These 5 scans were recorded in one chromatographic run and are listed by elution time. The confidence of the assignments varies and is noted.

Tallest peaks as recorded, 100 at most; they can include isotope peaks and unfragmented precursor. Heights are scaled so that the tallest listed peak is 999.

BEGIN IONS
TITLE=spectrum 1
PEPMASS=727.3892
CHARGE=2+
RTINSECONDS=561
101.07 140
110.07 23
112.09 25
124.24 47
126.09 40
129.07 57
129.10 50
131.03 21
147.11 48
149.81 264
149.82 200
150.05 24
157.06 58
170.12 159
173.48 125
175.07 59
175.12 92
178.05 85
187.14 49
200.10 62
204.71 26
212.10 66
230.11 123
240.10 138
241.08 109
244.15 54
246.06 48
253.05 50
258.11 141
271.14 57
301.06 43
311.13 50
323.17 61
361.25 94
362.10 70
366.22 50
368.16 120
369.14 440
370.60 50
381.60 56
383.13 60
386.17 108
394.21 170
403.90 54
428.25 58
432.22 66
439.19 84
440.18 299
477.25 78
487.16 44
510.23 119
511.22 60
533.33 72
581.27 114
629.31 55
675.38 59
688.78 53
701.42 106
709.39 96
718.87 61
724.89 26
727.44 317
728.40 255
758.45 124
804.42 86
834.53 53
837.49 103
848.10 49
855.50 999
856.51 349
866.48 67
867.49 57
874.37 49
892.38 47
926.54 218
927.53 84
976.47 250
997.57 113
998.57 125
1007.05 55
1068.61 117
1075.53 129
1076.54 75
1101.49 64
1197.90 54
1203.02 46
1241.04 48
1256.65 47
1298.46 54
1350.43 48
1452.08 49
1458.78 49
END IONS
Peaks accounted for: 147.11 y1 +K; 361.25 y2 +K(+86.04); 533.33 y4 +AT; 701.42 y6 +PA; 758.45 y7 +G; 855.50 y8 +P; 428.25 y8²⁺; 926.54 y9 +A; 997.57 y10 +A; 1068.61 y11 +A; 258.11 b2 +QE; 386.17 b3 +Q; 129.10 y1-H2O; 837.49 y8-H2O; 240.10 b2-H2O; 241.08 b2-NH3; 368.16 b3-H2O; 369.14 b3-NH3; 439.19 b4-H2O; 440.18 b4-NH3; 510.23 b5-H2O; 511.22 b5-NH3; 581.27 b6-H2O; 1075.53 b12-H2O; 101.07 a1; 230.11 a2; 718.87 p-NH3²⁺; 200.10 int(QA); 271.14 int(QAA); 323.17 int(APGP); 394.21 int(PGPAA); 856.51 y8+i; 998.57 y10+i; 1076.54 b12-H2O+i
Rank 1: QEQAAAPGPAATK(+86.04)K (confidence 0.90)

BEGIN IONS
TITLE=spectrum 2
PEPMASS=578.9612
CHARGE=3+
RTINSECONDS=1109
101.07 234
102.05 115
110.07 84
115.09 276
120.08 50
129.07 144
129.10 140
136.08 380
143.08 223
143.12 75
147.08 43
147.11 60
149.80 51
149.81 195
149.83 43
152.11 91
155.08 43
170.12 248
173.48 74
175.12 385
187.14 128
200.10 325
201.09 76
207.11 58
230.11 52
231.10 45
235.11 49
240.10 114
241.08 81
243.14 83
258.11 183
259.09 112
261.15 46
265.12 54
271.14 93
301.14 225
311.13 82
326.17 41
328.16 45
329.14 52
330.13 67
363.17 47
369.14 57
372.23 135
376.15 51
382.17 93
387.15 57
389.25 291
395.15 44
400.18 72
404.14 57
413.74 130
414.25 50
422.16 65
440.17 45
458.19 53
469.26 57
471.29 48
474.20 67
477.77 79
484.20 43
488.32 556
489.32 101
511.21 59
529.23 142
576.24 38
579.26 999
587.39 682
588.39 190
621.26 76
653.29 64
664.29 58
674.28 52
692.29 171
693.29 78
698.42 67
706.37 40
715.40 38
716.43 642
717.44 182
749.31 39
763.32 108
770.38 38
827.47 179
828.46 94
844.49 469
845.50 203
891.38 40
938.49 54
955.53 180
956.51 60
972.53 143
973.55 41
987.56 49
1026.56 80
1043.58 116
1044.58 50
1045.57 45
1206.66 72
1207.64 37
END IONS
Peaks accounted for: 175.12 y1 +R; 389.25 y2 +K(+86.04); 488.32 y3 +V; 587.39 y4 +V; 716.43 y5 +E; 844.49 y6 +Q; 1043.58 y8 +AQ; 1206.66 y9 +Y; 143.08 b2 +AA; 200.10 b3 +G; 271.14 b4 +A; 400.18 b5 +E; 529.23 b6 +E; 692.29 b7 +Y; 763.32 b8 +A; 891.38 b9 +Q; 372.23 y2-NH3; 471.29 y3-NH3; 698.42 y5-H2O; 827.47 y6-NH3; 413.74 y6-H2O²⁺; 955.53 y7-NH3; 477.77 y7-H2O²⁺; 1026.56 y8-NH3; 382.17 b5-H2O; 511.21 b6-H2O; 674.28 b7-H2O; 115.09 a2; 243.14 a4; 664.29 a7; 129.07 int(AG); 201.09 int(AE); 207.11 int(YA-CO); 230.11 int(QE-CO); 235.11 int(YA); 240.10 int(QE-H2O); 241.08 int(EE-H2O); 258.11 int(QE); 259.09 int(EE); 328.16 int(AQQ); 329.14 int(AGAE); 330.13 int(AEE); 363.17 int(YAQ); 387.15 int(GAEE); 404.14 int(EEY-H2O); 422.16 int(EEY); 101.07 immonium Q; 102.05 immonium E; 136.08 immonium Y; 489.32 y3+i; 588.39 y4+i; 693.29 b7+i; 845.50 y6+i; 1044.58 y8+i
Rank 1: AAGAEEYAQQEVVK(+86.04)R (confidence 0.90)

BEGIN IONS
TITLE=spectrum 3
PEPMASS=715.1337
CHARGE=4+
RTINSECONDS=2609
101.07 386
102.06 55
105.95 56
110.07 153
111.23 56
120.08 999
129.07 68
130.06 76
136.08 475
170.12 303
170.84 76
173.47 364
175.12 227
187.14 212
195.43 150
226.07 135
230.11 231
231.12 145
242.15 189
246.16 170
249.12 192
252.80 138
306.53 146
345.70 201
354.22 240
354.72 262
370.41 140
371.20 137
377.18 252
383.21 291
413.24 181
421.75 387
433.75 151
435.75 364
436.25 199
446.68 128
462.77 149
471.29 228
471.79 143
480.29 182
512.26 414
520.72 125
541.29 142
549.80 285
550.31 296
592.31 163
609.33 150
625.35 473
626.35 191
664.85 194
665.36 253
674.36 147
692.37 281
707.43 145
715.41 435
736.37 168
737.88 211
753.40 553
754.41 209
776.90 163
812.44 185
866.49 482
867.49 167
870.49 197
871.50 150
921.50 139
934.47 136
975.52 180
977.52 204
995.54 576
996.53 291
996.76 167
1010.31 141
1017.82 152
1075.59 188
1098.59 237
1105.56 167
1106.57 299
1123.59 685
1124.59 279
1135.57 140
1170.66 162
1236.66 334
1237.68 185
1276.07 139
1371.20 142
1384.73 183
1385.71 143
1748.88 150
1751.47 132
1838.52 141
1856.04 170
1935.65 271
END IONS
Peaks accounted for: 175.12 y1 +R; 246.16 y2 +A; 383.21 y3 +H; 512.26 y4 +E; 625.35 y5 +L; 753.40 y6 +Q; 866.49 y7 +L; 433.75 y7²⁺; 995.54 y8 +E; 1123.59 y9 +Q; 1236.66 y10 +L; 692.37 y11²⁺ +F; 480.29 b3 +K(+86.04)KH; 707.43 b5 +LN; 354.22 b5²⁺; 870.49 b6 +Y; 435.75 b6²⁺; 1098.59 b8 +VE; 549.80 b8²⁺; 737.88 b11²⁺ +FTQ; 541.29 b12³⁺ +F; 996.53 b15²⁺ +LQE; 736.37 y6-NH3; 977.52 y8-H2O; 1105.56 y9-H2O; 1106.57 y9-NH3; 345.70 b5-NH3²⁺; 664.85 b10-H2O²⁺; 665.36 b10-NH3²⁺; 187.14 a1; 230.11 int(TQ); 242.15 int(LQ); 249.12 int(FT); 377.18 int(NYV); 101.07 immonium Q; 102.06 immonium E; 110.07 immonium H; 120.08 immonium F; 136.08 immonium Y; 550.31 b8²⁺+i; 626.35 y5+i; 754.41 y6+i; 867.49 y7+i; 1124.59 y9+i
Rank 1: K(+86.04)KHLNYVEFTQFLQELQLEHAR (confidence 0.45); or KK(+86.04)HLNYVEFTQFLQELQLEHAR (confidence 0.40)

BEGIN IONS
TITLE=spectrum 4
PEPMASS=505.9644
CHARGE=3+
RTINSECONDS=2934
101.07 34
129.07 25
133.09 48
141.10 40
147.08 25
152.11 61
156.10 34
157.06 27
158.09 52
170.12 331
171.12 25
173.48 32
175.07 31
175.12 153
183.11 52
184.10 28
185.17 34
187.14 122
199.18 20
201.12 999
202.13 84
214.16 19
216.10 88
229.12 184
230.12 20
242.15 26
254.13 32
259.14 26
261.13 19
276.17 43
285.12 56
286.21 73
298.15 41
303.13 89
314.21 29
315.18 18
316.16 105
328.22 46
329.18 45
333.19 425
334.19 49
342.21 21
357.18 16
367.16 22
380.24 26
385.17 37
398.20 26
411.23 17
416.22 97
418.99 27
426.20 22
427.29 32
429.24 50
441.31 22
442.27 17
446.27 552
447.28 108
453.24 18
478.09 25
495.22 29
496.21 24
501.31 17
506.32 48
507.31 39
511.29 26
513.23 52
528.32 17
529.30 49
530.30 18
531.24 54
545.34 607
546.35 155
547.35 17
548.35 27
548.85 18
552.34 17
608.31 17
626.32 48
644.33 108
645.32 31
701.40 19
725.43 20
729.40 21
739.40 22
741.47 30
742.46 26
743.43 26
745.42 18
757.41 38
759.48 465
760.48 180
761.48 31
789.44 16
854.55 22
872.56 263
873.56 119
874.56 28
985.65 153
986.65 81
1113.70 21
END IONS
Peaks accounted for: 175.12 y1 +R; 276.17 y2 +T; 333.19 y3 +G; 446.27 y4 +L; 545.34 y5 +V; 759.48 y6 +K(+86.04); 380.24 y6²⁺; 872.56 y7 +L; 985.65 y8 +L; 1113.70 y9 +Q; 229.12 b2 +DL; 531.24 b5 +SSQ; 644.33 b6 +L; 757.41 b7 +L; 158.09 y1-NH3; 259.14 y2-NH3; 315.18 y3-H2O; 429.24 y4-NH3; 854.55 y7-H2O; 548.35 y9-H2O²⁺; 385.17 b4-H2O; 513.23 b5-H2O; 626.32 b6-H2O; 739.40 b7-H2O; 201.12 a2; 147.08 int(SS-CO); 157.06 int(SS-H2O); 175.07 int(SS); 214.16 int(QL-CO); 216.10 int(SQ); 242.15 int(QL); 285.12 int(SSQ-H2O); 286.21 int(K(+86.04)V-CO); 303.13 int(SSQ); 314.21 int(K(+86.04)V); 328.22 int(LK(+86.04)); 329.18 int(SQL); 416.22 int(LSSQ); 427.29 int(LK(+86.04)V); 441.31 int(LLK(+86.04)); 442.27 int(SQLL); 101.07 immonium Q; 202.13 a2+i; 230.12 b2+i; 334.19 y3+i; 447.28 y4+i; 546.35 y5+i; 547.35 y5+2i; 548.85 y9-H2O²⁺+i; 645.32 b6+i; 760.48 y6+i; 761.48 y6+2i; 873.56 y7+i; 874.56 y7+2i; 986.65 y8+i
Rank 1: DLSSQLLK(+86.04)VLGTR (confidence 0.90)

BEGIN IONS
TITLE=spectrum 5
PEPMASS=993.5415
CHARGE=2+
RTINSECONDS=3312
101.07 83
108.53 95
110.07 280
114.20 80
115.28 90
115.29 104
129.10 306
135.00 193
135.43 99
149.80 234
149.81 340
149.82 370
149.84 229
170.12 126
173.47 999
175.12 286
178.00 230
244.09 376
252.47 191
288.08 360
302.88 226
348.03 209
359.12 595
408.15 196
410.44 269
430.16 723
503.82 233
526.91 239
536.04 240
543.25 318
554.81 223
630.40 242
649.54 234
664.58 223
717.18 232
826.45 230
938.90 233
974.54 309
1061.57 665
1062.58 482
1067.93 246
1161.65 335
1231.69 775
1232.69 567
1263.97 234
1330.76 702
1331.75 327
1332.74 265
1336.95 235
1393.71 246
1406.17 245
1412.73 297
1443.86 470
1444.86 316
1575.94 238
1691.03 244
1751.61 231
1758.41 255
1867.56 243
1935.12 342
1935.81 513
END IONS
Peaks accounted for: 175.12 y1 +R; 630.40 y4 +QK(+86.04)I; 1061.57 y8; 1231.69 y10 +AV; 1330.76 y11 +V; 288.08 b3 +DDG; 359.12 b4 +A; 430.16 b5 +A; 543.25 b6 +I; 244.09 int(DGA); 101.07 immonium Q; 1062.58 y8+i; 1232.69 y10+i; 1331.75 y11+i
Rank 1: DDGAAILVAVSNMVQK(+86.04)IR (confidence 0.90)

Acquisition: Taxon: Mus musculus. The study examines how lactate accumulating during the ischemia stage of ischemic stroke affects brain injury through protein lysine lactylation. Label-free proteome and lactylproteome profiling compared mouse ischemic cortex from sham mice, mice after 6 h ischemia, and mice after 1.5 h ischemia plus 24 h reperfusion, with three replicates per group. The protease here was trypsin. Run on Q Exactive Plus, fragmented with HCD.